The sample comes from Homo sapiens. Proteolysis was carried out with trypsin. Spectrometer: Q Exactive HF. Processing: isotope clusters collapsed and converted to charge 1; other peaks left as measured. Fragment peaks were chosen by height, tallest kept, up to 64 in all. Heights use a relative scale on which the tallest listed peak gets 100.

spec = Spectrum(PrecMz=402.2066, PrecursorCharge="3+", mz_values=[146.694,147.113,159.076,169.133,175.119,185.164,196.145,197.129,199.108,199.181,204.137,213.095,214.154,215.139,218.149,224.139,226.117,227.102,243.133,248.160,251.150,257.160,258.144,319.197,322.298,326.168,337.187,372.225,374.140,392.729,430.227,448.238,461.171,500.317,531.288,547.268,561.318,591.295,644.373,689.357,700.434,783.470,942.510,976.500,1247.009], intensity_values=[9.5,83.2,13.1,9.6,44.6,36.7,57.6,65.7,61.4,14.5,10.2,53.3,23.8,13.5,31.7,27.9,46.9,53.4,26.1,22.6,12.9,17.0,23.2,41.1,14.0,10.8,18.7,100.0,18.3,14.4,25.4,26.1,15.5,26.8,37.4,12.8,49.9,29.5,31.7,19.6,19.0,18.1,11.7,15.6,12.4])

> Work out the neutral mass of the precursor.
That works out to 1203.598 Da: (m/z − 1.00728) × 3.

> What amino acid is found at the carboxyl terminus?
K, that is, lysine.

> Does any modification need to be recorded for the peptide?
Yes. Modification(s): oxidation on M1.

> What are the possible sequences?
M[Oxidation]PEMSIKPQK [85%]; alternatively MPEM[Oxidation]SIKPQK [10%]
The fragments leave the site open.

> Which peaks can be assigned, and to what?
y1 = 147.113, y2-H2O = 257.160, y2-NH3 = 258.144, y3 = 372.225, b3 = 374.140, y4 = 500.317, y6 = 700.434, y8-H2O = 942.510